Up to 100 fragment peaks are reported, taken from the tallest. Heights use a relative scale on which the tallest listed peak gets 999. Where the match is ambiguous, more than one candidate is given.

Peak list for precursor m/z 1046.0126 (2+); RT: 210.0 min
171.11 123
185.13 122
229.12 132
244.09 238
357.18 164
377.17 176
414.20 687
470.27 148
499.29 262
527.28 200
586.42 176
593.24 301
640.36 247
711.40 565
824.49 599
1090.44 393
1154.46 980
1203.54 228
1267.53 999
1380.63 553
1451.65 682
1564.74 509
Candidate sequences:
1) GLQDIIAILGM(+15.99)DELSEDDK 0.99
Modifications: oxidation on M11
Calculated mass: 2090.0089 Da
Intensity explained: 92%
Bonds covered: 9 of 18
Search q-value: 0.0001
Neutral mass: 2090.011 Da
Peaks accounted for: 171.11 (b2), 185.13 (internal IA), 229.12 (internal DI), 244.09 (internal QD), 357.18 (internal LQD), 377.17 (y3), 414.20 (b4), 499.29 (a5), 527.28 (b5), 593.24 (y5), 640.36 (b6), 711.40 (b7), 824.49 (b8), 1154.46 (y10), 1203.54 (y11-CH4SO), 1267.53 (y11), 1380.63 (y12), 1451.65 (y13), 1564.74 (y14)

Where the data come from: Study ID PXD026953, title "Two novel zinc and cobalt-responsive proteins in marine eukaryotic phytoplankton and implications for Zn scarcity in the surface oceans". Experimental condition: organism: Thalassiosira pseudonana; strain: CCMP1335; material: whole cells; treatment: zinc added (no cobalt); time: log phase; medium: EDTA-buffered trace metal seawater medium. Digestion protease: trypsin. Source instrument: Q Exactive.